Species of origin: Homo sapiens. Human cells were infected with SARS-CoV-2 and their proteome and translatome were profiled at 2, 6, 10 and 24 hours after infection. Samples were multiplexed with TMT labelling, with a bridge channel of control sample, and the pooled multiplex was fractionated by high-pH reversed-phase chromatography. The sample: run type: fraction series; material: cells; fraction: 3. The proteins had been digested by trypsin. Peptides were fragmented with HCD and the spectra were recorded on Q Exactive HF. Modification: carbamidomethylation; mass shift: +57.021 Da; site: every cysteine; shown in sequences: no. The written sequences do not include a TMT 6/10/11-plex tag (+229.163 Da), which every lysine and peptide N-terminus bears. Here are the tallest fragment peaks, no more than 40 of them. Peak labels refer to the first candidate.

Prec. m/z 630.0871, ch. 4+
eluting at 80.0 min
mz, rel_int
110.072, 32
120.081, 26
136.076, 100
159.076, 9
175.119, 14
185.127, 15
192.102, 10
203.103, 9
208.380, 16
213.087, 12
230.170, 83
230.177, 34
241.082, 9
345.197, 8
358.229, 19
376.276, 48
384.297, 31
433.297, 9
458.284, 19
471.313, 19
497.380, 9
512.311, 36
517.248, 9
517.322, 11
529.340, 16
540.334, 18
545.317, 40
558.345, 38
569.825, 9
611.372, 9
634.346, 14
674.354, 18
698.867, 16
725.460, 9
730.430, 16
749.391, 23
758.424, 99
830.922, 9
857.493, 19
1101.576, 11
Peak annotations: y1 at 376.276, y7++ at 512.311, y8++ at 569.825, y9++ at 634.346, y10++ at 698.867, y11++ at 749.391, y12++ at 830.922, b2 at 358.229, b3 at 471.313, b4 at 558.345, b6 at 758.424, b7 at 857.493, b4-H2O at 540.334, b5-H2O at 611.372, a6 at 730.430, int SA at 159.076, int AI at 185.127, immonium Y at 136.076, intact tag at 230.170
Interpretation: GAISAEVYTEEDAASYVRK (99%)
PTMs: only the fixed ones
Chemical formula: C105[13C]8H179N25[15N]2O37
Precursor error: +1.1 ppm
Bonds covered: 11 of 18
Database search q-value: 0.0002
Species: Homo sapiens
Measured neutral mass: 2516.319 Da